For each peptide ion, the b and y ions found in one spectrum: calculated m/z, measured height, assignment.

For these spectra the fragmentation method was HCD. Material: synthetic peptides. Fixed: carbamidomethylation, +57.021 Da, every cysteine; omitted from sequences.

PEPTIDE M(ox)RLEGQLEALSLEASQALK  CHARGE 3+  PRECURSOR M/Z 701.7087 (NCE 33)
• m/z 147.113: 67 (y1)
• m/z 230.150: 10 (y4^2)
• m/z 260.197: 19 (y2)
• m/z 331.234: 21 (y3)
• m/z 366.179: 19 (b6^2)
• m/z 422.721: 36 (b7^2)
• m/z 459.293: 12 (y4)
• m/z 487.242: 57 (b8^2)
• m/z 522.761: 41 (b9^2)
• m/z 546.270: 22 (b4)
• m/z 546.325: 19 (y5)
• m/z 617.362: 69 (y6)
• m/z 731.350: 100 (b6)
• m/z 746.404: 93 (y7)
• m/z 844.435: 41 (b7)
• m/z 859.488: 89 (y8)
• m/z 946.520: 98 (y9)
• m/z 973.477: 42 (b8)
• m/z 1044.514: 81 (b9)
• m/z 1059.604: 21 (y10)
• m/z 1130.642: 20 (y11)
• m/z 1157.598: 17 (b10)

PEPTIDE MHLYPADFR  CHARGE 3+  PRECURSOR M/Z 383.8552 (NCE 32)
• m/z 175.119: 59 (y1)
• m/z 219.111: 12 (y3^2)
• m/z 269.107: 46 (b2)
• m/z 273.131: 1 (b4^2)
• m/z 303.156: 17 (y5^2)
• m/z 321.657: 1 (b5^2)
• m/z 322.187: 100 (y2)
• m/z 357.176: 1 (b6^2)
• m/z 382.191: 84 (b3)
• m/z 437.214: 71 (y3)
• m/z 508.251: 50 (y4)
• m/z 545.254: 70 (b4)
• m/z 605.304: 22 (y5)
• m/z 713.344: 4 (b6)

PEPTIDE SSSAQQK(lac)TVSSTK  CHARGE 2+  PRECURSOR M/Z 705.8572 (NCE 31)
• m/z 147.113: 69 (y1)
• m/z 175.071: 41 (b2)
• m/z 248.160: 19 (y2)
• m/z 262.103: 14 (b3)
• m/z 333.140: 29 (b4)
• m/z 335.193: 69 (y3)
• m/z 411.732: 4 (y7^2)
• m/z 422.225: 73 (y4)
• m/z 461.199: 11 (b5)
• m/z 521.293: 46 (y5)
• m/z 539.791: 8 (y9^2)
• m/z 575.309: 11 (y10^2)
• m/z 582.281: 6 (b11^2)
• m/z 589.258: 10 (b6)
• m/z 618.825: 6 (y11^2)
• m/z 622.341: 77 (y6)
• m/z 789.374: 13 (b7)
• m/z 822.457: 100 (y7)
• m/z 890.421: 5 (b8)
• m/z 950.515: 80 (y8)
• m/z 989.490: 5 (b9)
• m/z 1078.574: 50 (y9)
• m/z 1149.611: 26 (y10)
• m/z 1236.643: 17 (y11)

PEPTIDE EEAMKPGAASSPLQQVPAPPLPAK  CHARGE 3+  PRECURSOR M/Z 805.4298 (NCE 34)
• m/z 147.113: 18 (y1)
• m/z 218.150: 6 (y2)
• m/z 259.092: 5 (b2)
• m/z 311.700: 7 (y6^2)
• m/z 315.203: 13 (y3)
• m/z 330.130: 13 (b3)
• m/z 395.745: 5 (y8^2)
• m/z 525.340: 9 (y5)
• m/z 622.392: 72 (y6)
• m/z 790.482: 100 (y8)
• m/z 889.551: 13 (y9)
• m/z 1059.478: 13 (b11)
• m/z 1269.614: 12 (b13)
• m/z 1397.673: 10 (b14)

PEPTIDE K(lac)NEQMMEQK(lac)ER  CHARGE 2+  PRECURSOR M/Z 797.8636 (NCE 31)
• m/z 175.119: 41 (y1)
• m/z 304.162: 29 (y2)
• m/z 315.166: 100 (b2)
• m/z 444.209: 64 (b3)
• m/z 446.713: 1 (y6^2)
• m/z 504.278: 34 (y3)
• m/z 512.234: 1 (y7^2)
• m/z 572.267: 22 (b4)
• m/z 576.263: 2 (y8^2)
• m/z 632.336: 50 (y4)
• m/z 646.286: 3 (b9^2)
• m/z 703.308: 12 (b5)
• m/z 761.379: 60 (y5)
• m/z 834.348: 1 (b6)
• m/z 892.419: 92 (y6)
• m/z 963.391: 2 (b7)
• m/z 1023.460: 89 (y7)
• m/z 1091.450: 2 (b8)
• m/z 1151.518: 54 (y8)
• m/z 1280.561: 61 (y9)
• m/z 1291.566: 2 (b9)
• m/z 1394.604: 30 (y10)
• m/z 1420.608: 1 (b10)

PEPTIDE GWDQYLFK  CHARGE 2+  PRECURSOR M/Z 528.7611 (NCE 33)
• m/z 147.113: 28 (y1)
• m/z 244.108: 53 (b2)
• m/z 294.181: 56 (y2)
• m/z 359.135: 6 (b3)
• m/z 407.265: 22 (y3)
• m/z 570.329: 19 (y4)
• m/z 698.387: 17 (y5)
• m/z 813.414: 100 (y6)

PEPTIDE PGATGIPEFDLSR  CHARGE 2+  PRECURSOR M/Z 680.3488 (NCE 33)
• m/z 155.081: 35 (b2)
• m/z 175.119: 100 (y1)
• m/z 226.119: 16 (b3)
• m/z 327.166: 5 (b4)
• m/z 375.235: 7 (y3)
• m/z 384.188: 12 (b5)
• m/z 497.272: 9 (b6)
• m/z 637.330: 9 (y5)
• m/z 863.426: 68 (y7)
• m/z 976.510: 13 (y8)
• m/z 1262.638: 7 (y12)